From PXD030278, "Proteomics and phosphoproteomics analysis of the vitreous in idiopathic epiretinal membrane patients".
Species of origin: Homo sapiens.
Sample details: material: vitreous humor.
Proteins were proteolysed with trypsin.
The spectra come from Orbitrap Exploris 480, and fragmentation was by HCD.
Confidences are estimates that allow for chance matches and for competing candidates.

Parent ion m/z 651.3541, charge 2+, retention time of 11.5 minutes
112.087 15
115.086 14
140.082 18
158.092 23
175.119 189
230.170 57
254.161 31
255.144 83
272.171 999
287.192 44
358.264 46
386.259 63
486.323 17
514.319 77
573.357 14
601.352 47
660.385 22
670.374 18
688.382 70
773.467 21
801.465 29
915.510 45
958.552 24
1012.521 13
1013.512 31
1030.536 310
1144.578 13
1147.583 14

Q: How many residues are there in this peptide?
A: 10 residues in total.

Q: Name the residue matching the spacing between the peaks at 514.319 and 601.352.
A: A gap of 87.033 fits serine (S), residue mass 87.032.

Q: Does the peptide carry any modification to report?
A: Yes. Mods: a TMT 6/10/11-plex tag on the N-terminus.

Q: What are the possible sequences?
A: [+229.1629]-GVQSSLNDPR - 0.99

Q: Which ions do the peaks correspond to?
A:
  112.087 Imm-R-NH3
  158.092 y1-NH3
  175.119 y1
  230.170 whole tag
  254.161 y2-H2O
  255.144 y2-NH3
  272.171 y2
  287.192 b1
  358.264 a2
  386.259 b2
  486.323 a3
  514.319 b3
  573.357 a4
  601.352 b4
  660.385 a5
  670.374 b5-H2O
  688.382 b5
  773.467 a6
  801.465 b6
  915.510 b7
  1012.521 b8-H2O
  1013.512 b8-NH3
  1030.536 b8